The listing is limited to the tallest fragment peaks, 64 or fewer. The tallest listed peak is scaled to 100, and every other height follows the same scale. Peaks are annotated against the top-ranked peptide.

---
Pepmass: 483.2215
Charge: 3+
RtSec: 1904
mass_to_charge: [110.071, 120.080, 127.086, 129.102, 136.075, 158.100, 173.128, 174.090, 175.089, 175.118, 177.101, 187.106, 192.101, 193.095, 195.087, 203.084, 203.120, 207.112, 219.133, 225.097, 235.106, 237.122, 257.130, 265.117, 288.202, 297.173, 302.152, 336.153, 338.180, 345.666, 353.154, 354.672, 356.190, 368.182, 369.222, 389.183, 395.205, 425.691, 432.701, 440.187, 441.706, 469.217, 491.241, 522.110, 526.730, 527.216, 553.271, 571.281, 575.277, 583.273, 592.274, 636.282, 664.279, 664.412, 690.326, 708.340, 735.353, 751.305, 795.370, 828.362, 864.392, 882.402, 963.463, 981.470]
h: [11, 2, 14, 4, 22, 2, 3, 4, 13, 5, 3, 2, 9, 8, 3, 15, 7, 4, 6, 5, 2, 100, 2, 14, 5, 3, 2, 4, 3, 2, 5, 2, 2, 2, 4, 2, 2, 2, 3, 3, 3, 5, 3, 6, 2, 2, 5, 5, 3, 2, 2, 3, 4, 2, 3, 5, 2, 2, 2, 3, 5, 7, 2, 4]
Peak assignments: 219.133 y2 +SL | 356.190 y3 +H | 207.112 y4²⁺ +G | 571.281 y6 +SA | 708.340 y7 +H | 354.672 y7²⁺ | 795.370 y8 +S | 882.402 y9 +S | 441.706 y9²⁺ | 981.470 y10 +V | 491.241 y10²⁺ | 592.274 y12²⁺ +AM | 265.117 b2 +TY | 336.153 b3 +A | 338.180 y3-H2O | 395.205 y4-H2O | 553.271 y6-H2O | 690.326 y7-H2O | 345.666 y7-H2O²⁺ | 389.183 y8-H2O²⁺ | 864.392 y9-H2O | 432.701 y9-H2O²⁺ | 963.463 y10-H2O | 583.273 y12-H2O²⁺ | 237.122 a2 | 175.089 internal-AM-CO | 187.106 internal-VS | 195.087 internal-GH | 203.084 internal-AM | 225.097 internal-SH | 235.106 internal-YA | 302.152 internal-AMV | 353.154 internal-HSAG | 110.071 immonium H | 136.075 immonium Y
Possible peptides:
1) TYAMVSSHSAGHSL - 99%
Formula: C61H94N18O21S
Matched intensity: 70%
Taxon: Homo sapiens
Precursor neutral mass: 1446.643 Da
Stretches of unproven order: T1-Y2, S9-A10, S13-L14

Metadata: Sample: Homo sapiens. Fragmentation used: HCD.